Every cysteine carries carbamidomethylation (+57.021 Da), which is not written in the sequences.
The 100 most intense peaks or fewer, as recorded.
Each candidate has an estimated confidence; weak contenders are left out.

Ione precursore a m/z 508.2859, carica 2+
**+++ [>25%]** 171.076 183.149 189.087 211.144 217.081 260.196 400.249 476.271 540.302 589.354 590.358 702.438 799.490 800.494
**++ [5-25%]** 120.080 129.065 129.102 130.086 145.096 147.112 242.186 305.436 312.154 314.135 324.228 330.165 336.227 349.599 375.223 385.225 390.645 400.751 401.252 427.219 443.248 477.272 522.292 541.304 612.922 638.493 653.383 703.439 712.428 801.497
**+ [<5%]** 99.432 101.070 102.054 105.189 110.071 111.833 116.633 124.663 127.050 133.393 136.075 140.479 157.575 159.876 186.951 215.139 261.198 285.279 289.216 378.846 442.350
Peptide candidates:
  TDPLLTDIK	99%
Modified residues: none
Monoisotopic mass: 1014.5597 Da
Intensity explained: 83%
Bond coverage: 7 of 8
Protein's organism: Flavobacterium johnsoniae
Assignments: 147.11 y1, 260.20 y2, 375.22 y3, 476.27 y4, 589.35 y5, 702.44 y6, 799.49 y7, 400.25 y7++, 217.08 b2, 314.14 b3, 427.22 b4, 540.30 b5, 129.10 y1-H2O, 130.09 y1-NH3, 242.19 y2-H2O, 522.29 b5-H2O, 189.09 a2, 183.15 int. PL-CO, 211.14 int. PL, 215.14 int. LT, 312.15 int. LTD-H2O, 324.23 int. PLL, 330.17 int. LTD, 443.25 int. LLTD, 653.38 int. PLLTDI, 261.20 y2 isotope, 400.75 y7++ isotope, 401.25 y7++ 2nd isotope, 477.27 y4 isotope, 541.30 b5 isotope, 590.36 y5 isotope, 703.44 y6 isotope, 800.49 y7 isotope, 801.50 y7 2nd isotope

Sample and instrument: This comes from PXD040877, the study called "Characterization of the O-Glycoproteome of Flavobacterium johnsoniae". Species: Flavobacterium johnsoniae UW101. Sample details: strain: UW101; extract: SDS-PAGE gel bands, trypsin digest. The peptides come from proteins digested with trypsin. Spectra were acquired on Orbitrap Fusion Lumos.